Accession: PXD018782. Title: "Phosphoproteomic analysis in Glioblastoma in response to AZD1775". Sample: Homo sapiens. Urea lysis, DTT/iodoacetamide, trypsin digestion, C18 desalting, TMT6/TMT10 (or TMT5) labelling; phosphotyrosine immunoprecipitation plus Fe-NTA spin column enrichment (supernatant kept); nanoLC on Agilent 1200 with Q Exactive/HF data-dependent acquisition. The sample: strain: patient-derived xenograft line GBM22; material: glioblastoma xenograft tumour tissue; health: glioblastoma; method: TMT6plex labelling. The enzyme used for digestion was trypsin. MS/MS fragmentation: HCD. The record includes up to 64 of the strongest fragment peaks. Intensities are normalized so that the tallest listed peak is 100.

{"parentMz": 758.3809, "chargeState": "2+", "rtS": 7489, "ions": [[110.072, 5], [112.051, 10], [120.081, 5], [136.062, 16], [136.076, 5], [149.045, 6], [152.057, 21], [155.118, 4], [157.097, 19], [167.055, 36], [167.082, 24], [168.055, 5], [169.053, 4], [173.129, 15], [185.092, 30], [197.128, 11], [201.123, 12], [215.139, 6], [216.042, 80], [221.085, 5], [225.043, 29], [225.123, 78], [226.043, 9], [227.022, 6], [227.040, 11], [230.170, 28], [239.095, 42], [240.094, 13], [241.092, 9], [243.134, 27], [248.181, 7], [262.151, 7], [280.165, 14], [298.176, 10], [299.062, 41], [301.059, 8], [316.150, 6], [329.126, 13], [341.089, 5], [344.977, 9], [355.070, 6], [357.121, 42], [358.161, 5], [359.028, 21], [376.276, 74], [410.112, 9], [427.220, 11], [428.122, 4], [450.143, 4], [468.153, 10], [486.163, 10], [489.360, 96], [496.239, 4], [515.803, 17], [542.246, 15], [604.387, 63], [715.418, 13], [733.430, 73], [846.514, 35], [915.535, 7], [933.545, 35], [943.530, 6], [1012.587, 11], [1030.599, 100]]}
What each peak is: 376.276 (y1 +K(tmt)) | 489.360 (y2 +L) | 604.387 (y3 +D) | 733.430 (y4 +E) | 846.514 (y5 +L) | 933.545 (y6 +S) | 1030.599 (y7 +P) | 515.803 (y7++) | 243.134 (b2 +(ac)-SL) | 486.163 (b3 +Y(ph)) | 715.418 (y4-H2O) | 915.535 (y6-H2O) | 1012.587 (y7-H2O) | 225.123 (b2-H2O) | 468.153 (b3-H2O) | 215.139 (a2) | 157.097 (internal PS-CO) | 167.082 (internal PS-H2O) | 173.129 (internal SL-CO) | 185.092 (internal PS) | 201.123 (internal SL) | 280.165 (internal PSL-H2O) | 298.176 (internal PSL) | 329.126 (internal LY(ph)-CO) | 341.089 (internal Y(ph)P) | 357.121 (internal LY(ph)) | 358.161 (internal LED) | 410.112 (internal Y(ph)PS-H2O) | 427.220 (internal PSLE) | 428.122 (internal Y(ph)PS) | 542.246 (internal PSLED) | 136.076 (imm Y) | 216.042 (imm Y(ph)) | 230.170 (cleaved tag)
Peptide call: (ac)-SLY(ph)PSLEDLK(tmt)
Conf.: secure, 99%
Molecular formula: C63[13C]4H108N12[15N]O24P
Error: +0.0 ppm
Bonds covered: 8 of 9
Precursor neutral mass: 1514.747 Da